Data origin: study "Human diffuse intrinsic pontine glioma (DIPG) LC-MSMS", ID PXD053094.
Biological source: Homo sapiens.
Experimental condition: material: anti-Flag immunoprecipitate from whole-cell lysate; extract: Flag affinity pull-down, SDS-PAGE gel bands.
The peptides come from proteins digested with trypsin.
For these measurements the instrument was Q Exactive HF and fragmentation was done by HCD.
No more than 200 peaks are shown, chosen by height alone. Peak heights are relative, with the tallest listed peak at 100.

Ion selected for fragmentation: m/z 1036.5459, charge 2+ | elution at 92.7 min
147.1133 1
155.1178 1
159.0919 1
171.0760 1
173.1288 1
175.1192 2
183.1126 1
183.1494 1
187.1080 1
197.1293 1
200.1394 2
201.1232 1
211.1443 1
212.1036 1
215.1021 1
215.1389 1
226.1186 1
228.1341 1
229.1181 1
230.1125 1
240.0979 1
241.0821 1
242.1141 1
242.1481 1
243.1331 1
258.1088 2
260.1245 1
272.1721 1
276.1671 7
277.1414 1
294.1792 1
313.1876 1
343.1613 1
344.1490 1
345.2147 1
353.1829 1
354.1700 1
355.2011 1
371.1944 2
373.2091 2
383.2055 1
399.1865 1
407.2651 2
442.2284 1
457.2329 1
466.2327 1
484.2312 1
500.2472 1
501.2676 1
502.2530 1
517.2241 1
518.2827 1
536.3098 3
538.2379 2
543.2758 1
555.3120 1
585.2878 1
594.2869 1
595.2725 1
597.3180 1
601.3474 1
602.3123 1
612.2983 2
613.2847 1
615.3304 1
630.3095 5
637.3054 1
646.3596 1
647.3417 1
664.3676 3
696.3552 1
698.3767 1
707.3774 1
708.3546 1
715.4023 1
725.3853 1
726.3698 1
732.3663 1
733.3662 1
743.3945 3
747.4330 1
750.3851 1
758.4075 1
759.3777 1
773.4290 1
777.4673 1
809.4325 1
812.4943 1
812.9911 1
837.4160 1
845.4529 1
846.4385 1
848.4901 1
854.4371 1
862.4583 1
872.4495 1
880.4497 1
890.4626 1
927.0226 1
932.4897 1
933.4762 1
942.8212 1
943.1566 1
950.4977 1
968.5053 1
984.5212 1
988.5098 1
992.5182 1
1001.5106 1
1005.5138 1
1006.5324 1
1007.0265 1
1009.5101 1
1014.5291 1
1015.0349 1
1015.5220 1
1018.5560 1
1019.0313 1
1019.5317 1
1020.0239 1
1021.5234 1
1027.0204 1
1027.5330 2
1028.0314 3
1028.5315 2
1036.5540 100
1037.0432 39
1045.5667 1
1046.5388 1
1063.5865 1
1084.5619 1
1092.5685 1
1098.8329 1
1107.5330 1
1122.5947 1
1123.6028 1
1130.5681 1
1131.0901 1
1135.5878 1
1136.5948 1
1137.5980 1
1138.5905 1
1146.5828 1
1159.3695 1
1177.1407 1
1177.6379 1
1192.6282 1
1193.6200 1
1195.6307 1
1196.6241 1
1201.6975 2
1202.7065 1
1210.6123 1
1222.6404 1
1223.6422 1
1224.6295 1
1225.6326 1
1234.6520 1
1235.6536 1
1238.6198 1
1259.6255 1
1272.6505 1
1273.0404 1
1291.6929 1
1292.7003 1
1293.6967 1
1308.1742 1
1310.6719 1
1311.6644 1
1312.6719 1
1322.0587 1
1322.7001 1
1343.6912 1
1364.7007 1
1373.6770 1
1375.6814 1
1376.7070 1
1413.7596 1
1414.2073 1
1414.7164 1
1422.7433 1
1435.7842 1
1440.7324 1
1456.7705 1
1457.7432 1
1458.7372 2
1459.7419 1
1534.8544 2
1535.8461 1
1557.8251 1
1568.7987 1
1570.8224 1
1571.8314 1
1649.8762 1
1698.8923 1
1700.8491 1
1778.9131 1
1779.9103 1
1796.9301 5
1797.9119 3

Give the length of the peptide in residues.
A total of 17 residues.

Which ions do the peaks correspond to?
[(175.1192, "y1+"), (276.1671, "y2+"), (277.1414, "b2-NH3+"), (457.2329, "internal EDVL"), (500.2472, "internal REDV"), (538.2379, "b4+"), (637.3054, "b5+"), (647.3417, "b11++"), (732.3663, "b6-H2O+"), (733.3662, "b6-H2O+ 13C"), (750.3851, "b6+"), (809.4325, "a7+"), (837.4160, "b7+"), (862.4583, "y7-H2O+"), (880.4497, "y7+"), (890.4626, "b15-NH3++"), (932.4897, "b8-H2O+"), (933.4762, "b8-NH3+"), (950.4977, "b8+"), (1009.5101, "y8+"), (1027.5330, "precursor-H2O++"), (1028.0314, "precursor-NH3++"), (1028.5315, "precursor-NH3++ 13C"), (1045.5667, "b9-H2O+"), (1063.5865, "b9+"), (1122.5947, "y9+"), (1123.6028, "y9+ 13C"), (1192.6282, "b10+"), (1235.6536, "y10+"), (1293.6967, "b11+"), (1322.7001, "y11+"), (1422.7433, "b12-H2O+"), (1435.7842, "y12+"), (1440.7324, "b12+"), (1534.8544, "y13+"), (1535.8461, "y13+ 13C"), (1568.7987, "b13+"), (1649.8762, "y14+"), (1778.9131, "y15+"), (1779.9103, "y15+ 13C"), (1796.9301, "b15+")]

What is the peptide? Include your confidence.
HREDVLSLLETFQLDTR 0.99

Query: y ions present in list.
y1, y2, y7, y8, y9, y10, y11, y12, y13, y14 and y15.